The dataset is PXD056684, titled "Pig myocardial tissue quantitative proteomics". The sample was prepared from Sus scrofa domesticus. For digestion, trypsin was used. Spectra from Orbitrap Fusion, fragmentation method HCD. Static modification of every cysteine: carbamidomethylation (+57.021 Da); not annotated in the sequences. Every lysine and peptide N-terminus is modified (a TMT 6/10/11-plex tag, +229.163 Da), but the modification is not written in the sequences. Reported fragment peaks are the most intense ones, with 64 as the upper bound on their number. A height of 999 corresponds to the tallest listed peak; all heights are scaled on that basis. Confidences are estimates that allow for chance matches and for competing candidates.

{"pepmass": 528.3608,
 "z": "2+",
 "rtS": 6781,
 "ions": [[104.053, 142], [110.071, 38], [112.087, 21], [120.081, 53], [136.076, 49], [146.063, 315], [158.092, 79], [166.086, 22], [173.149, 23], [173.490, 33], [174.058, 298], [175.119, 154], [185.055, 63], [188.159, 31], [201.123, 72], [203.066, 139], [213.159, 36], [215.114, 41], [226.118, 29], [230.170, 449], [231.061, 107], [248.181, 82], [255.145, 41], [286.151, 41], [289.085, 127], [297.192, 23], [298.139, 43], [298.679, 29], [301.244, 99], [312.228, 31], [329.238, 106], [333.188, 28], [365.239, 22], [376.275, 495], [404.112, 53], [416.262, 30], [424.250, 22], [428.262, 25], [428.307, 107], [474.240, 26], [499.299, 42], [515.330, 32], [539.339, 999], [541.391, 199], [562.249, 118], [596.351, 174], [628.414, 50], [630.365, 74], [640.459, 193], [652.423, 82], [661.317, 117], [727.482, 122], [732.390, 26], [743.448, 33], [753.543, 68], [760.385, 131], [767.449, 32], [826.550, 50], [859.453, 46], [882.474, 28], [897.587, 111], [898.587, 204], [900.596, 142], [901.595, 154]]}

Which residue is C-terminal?
R = arginine.

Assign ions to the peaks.
175.119 y1
416.262 y4
515.330 y5
628.414 y6
727.482 y7
329.238 b1
428.307 b2
541.391 b3
640.459 b4
753.543 b5
158.092 y1-NH3
215.114 y2-NH3
286.151 y3-NH3
301.244 a1
112.087 imm. R-NH3
230.170 tag ion

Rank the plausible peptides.
VVLVLAGR (0.99)

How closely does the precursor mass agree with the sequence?
The deviation from the calculated m/z of 528.3606 is +0.5 ppm.

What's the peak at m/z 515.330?
The peak at m/z 515.330 is y5: the last 5 residues (VLAGR), charge 1+.